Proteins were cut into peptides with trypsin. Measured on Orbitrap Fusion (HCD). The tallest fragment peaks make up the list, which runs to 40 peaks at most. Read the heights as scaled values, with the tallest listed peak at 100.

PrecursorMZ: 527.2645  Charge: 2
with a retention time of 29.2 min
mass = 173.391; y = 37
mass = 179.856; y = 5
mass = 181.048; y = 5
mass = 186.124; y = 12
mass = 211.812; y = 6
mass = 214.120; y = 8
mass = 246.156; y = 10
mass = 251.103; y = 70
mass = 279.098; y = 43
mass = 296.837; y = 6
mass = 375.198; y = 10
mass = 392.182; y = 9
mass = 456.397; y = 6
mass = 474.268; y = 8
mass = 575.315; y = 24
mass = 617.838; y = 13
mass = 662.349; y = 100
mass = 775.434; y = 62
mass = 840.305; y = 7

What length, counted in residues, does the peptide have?
The peptide has 9 residues.

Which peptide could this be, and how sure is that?
DYLSTVEAR
Reliability: near certain

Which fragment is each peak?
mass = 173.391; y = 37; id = ?
mass = 179.856; y = 5; id = ?
mass = 181.048; y = 5; id = ?
mass = 186.124; y = 12; id = ?
mass = 211.812; y = 6; id = ?
mass = 214.120; y = 8; id = ?
mass = 246.156; y = 10; id = y2
mass = 251.103; y = 70; id = a2
mass = 279.098; y = 43; id = b2
mass = 296.837; y = 6; id = ?
mass = 375.198; y = 10; id = y3
mass = 392.182; y = 9; id = b3
mass = 456.397; y = 6; id = ?
mass = 474.268; y = 8; id = y4
mass = 575.315; y = 24; id = y5
mass = 617.838; y = 13; id = ?
mass = 662.349; y = 100; id = y6
mass = 775.434; y = 62; id = y7
mass = 840.305; y = 7; id = ?

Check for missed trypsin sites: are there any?
The peptide contains none.

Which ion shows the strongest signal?
mz=662.349; ion=y6; description=the last 6 residues (STVEAR), charge 1+